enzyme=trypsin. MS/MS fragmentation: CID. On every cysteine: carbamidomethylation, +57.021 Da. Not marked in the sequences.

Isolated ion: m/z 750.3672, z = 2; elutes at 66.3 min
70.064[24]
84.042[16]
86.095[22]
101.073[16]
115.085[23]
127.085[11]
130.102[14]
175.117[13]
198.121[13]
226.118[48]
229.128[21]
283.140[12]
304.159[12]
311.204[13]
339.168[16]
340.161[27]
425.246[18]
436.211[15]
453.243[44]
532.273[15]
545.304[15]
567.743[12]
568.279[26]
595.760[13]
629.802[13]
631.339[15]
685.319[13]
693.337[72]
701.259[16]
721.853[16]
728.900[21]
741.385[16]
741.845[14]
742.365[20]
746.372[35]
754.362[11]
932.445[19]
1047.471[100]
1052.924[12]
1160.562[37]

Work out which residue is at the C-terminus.
R, that is, arginine.

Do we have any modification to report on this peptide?
No.

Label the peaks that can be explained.
imm P 70.064
imm L/I 86.095
y1 175.117
internal PQ-CO 198.121
internal PQ 226.118
internal GPQ 283.140
y2 304.159
b4 340.161
b5-NH3 436.211
b5 453.243
y4 532.273
b6 568.279
y5 631.339
y11++ 693.337
y12++ 721.853
parent-NH3++ 741.845
y6 746.372
b7 754.362
y7 932.445
y8 1047.471
y9 1160.562

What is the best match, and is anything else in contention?
GGPQIDWDVEVER
Probability correct: 0.99
Next best: none in contention

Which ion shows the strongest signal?
The ion observed at m/z 1047.471 is y8. It represents the last 8 residues (DWDVEVER), charge 1+.

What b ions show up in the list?
b4, b5, b6 and b7.